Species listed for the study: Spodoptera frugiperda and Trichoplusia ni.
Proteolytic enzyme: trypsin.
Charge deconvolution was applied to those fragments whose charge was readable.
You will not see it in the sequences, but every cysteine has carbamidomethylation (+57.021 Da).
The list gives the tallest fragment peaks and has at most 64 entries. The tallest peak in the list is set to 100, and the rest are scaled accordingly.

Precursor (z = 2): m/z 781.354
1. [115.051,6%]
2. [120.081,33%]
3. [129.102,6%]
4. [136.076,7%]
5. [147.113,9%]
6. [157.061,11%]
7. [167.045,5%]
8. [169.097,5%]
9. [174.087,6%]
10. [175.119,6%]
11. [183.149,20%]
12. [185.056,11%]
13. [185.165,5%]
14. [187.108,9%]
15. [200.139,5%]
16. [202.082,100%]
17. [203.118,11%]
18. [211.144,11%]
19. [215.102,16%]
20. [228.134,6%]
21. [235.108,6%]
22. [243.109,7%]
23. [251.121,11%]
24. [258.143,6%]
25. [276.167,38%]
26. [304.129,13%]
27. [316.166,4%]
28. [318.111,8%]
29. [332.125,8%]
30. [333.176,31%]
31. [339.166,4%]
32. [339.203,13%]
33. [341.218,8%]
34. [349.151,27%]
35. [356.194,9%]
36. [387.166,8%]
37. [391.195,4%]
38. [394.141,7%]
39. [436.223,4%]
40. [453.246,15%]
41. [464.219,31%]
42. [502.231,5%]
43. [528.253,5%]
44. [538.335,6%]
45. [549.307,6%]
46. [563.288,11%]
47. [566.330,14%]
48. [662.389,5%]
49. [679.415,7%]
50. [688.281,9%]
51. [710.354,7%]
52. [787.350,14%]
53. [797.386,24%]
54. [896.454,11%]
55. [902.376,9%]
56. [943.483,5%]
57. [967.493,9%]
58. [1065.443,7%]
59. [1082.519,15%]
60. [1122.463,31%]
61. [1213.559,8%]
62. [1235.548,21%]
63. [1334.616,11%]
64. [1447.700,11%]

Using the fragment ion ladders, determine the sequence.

The uncharged mass of the precursor at m/z 781.354 (2+) is 1560.693 Da.

y ladder, read from the C-terminal end, beginning with water plus a proton (19.018):
y1 147.113: +128.095 = K
y? 333.176: +186.063 = perhaps W, or A + D, or E + G (order unknown)
y? 464.219: +131.043 = M
y? 563.288: +99.069 = V
y? 710.354: +147.066 = F
y? 797.386: +87.032 = S
y? 896.454: +99.068 = V
y? 967.493: +71.039 = A
y? 1082.519: +115.026 = D
y? 1213.559: +131.040 = M
What remains between the final y ion and the whole peptide (MH+)? 348.14 = an open gap

With a proton (1.007) as the starting point, the b ladder from the N-terminus reads:
b2 202.082: +201.075 = perhaps N + S (order unknown)
b3 349.151: +147.069 = F

Reading, N- to C-terminus: [201.075 Da]FMDAVSFVM[186.063 Da]K (unresolved stretches are given as masses).

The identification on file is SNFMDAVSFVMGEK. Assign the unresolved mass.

SN weighs 201.075, for the gap of 201.075.
GE weighs 186.064, for the gap of 186.063.
The peptide's calculated mass is 1560.695 Da.

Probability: 0.99
Explained peaks: 202.082 b2 | 120.081 immonium F | 333.176 y3 | 464.219 y4 | 349.151 b3 | 797.386 y7 | 1082.519 y10 | 563.288 y5 | 185.056 b2-NH3 | 896.454 y8 | 147.113 y1 | 187.108 int VS | 967.493 y9 | 318.111 int MDA | 1213.559 y11 | 332.125 b3-NH3 | 394.141 int FMD | 710.354 y6 | 174.087 a2 | 235.108 int SF | 129.102 y1-H2O | 258.143 y2-H2O | 169.097 int VS-H2O